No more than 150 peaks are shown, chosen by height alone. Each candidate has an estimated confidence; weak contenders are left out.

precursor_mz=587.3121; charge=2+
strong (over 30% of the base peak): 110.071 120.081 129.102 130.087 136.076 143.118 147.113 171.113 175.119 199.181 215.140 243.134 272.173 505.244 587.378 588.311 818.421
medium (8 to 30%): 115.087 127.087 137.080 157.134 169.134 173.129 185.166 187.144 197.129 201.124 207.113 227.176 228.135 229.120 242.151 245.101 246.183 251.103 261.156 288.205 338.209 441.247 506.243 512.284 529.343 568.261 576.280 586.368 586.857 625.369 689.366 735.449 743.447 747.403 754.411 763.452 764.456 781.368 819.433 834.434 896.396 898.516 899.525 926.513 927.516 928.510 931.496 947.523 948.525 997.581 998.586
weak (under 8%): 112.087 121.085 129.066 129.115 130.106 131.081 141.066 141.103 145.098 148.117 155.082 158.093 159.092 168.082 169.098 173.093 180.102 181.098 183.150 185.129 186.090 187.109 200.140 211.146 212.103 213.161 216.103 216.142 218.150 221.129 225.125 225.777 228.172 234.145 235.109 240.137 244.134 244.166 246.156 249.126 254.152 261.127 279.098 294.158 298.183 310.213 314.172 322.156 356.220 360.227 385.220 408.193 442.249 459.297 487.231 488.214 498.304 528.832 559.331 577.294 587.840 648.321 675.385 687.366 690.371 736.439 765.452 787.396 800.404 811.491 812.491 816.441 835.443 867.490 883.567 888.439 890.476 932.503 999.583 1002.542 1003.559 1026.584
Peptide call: ELLELAPM[Oxidation]NK
ID confidence: firm
Modifications: oxidation on M8; Monoisotopic mass: 1172.6111 Da; Error: -1.2 ppm; Share of listed intensity explained: 29%; Backbone bonds with an ion: 8 of 9; Residues whose order the peaks leave open: E1-L2
Assignments: 129.102 y1-H2O, 130.087 y1-NH3, 130.106 y1-H2O isotope, 147.113 y1, 148.117 y1 isotope, 215.140 a2, 216.142 a2 isotope, 225.125 b2-H2O, 243.134 b2, 244.134 b2 isotope, 261.156 y2, 314.172 internal-ELA, 338.209 b3-H2O, 356.220 b3, 408.193 y3, 441.247 y4-CH4SO, 442.249 y4-CH4SO isotope, 487.231 y4-H2O, 488.214 y4-NH3, 505.244 y4, 506.243 y4 isotope, 512.284 y5-CH4SO, 576.280 y5, 625.369 y6-CH4SO, 689.366 y6, 690.371 y6 isotope, 754.411 y7-CH4SO, 800.404 y7-H2O, 867.490 y8-CH4SO, 931.496 y8, 932.503 y8 isotope
Apparently also in the isolation window: GILM[Oxidation]NAVVAAAK/2 at m/z 587.34, with 171.113 b2, 218.150 y2, 360.227 y4, 743.447 y8, 890.476 y9, 1003.559 y10

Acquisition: Proteins were subjected to digestion with trypsin. Peptides were fragmented with HCD.